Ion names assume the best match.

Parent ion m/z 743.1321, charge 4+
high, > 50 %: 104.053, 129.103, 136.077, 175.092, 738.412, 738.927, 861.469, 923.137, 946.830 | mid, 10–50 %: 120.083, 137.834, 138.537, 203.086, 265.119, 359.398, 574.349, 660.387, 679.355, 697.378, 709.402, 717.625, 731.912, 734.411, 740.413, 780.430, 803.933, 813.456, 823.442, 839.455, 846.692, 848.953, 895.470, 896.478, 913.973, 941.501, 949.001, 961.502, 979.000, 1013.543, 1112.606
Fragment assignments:
  104.053 imm. M
  923.137 y25^3
  946.830 y26^3
  136.077 imm. Y
  175.092 a2
  203.086 b2
  731.912 y13^2
  813.456 y14^2
  574.349 y10^2
  949.001 y17^2
  1112.606 y20^2
  679.355 y6
  848.953 y15^2
Proposed sequence: MAGEDEIAKQAEAYAEDIVKKAQAYAR (fairly high)
Formula: C128H205N35O44S
Mass error: +13.2 ppm
Explained intensity: 43%
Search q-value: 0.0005

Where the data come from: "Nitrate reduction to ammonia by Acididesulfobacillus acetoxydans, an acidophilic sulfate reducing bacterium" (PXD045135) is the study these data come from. The origin of the sample is Acididesulfobacillus acetoxydans. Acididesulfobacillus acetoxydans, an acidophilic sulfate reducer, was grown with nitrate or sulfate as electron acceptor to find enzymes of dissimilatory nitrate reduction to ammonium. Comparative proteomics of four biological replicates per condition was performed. Conditions of this sample: strain: DSM 29876; material: cells; medium: anoxic basal medium with glycerol and yeast extract; time: mid-exponential phase; treatment: sulfate as electron acceptor (20 mM sulfate). Enzyme: trypsin. Fragmentation was carried out by HCD, with Orbitrap Exploris 480 as the instrument.